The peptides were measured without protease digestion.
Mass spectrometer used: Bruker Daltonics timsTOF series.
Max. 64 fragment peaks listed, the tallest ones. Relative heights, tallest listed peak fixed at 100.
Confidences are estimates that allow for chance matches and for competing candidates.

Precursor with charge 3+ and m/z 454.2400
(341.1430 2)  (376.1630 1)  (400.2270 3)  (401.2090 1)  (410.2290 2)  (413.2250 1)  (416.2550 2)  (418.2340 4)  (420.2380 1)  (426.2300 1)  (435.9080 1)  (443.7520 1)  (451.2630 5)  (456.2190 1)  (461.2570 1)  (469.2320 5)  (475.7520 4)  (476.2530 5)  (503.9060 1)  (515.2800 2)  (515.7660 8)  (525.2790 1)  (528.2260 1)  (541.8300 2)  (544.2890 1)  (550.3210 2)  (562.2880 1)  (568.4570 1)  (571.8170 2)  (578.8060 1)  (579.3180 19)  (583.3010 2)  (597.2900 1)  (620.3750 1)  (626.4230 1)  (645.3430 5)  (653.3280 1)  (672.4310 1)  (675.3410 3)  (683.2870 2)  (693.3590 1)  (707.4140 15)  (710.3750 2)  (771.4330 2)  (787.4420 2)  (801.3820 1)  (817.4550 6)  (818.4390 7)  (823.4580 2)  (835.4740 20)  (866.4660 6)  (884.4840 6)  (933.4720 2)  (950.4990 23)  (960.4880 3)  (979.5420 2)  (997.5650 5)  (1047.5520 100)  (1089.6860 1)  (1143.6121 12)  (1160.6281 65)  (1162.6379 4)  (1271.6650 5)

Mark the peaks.
451.2630: y3
579.3180: y4
707.4140: y5
835.4740: y6
418.2340: y6++
950.4990: y7
475.7520: y7++
1047.5520: y8
1160.6281: y9
645.3430: y10++
562.2880: y4-NH3
818.4390: y6-NH3
933.4720: y7-NH3
515.2800: y8-H2O++
515.7660: y8-NH3++
1143.6121: y9-NH3
571.8170: y9-H2O++
1271.6650: y10-H2O
341.1430: internal PDQ
469.2320: internal PDQK
597.2900: internal PDQKQ
710.3750: internal PDQKQL

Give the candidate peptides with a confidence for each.
AELPDQKQLRY (confidence 0.99)

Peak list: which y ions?
y3, y4, y5, y6, y7, y8, y9 and y10.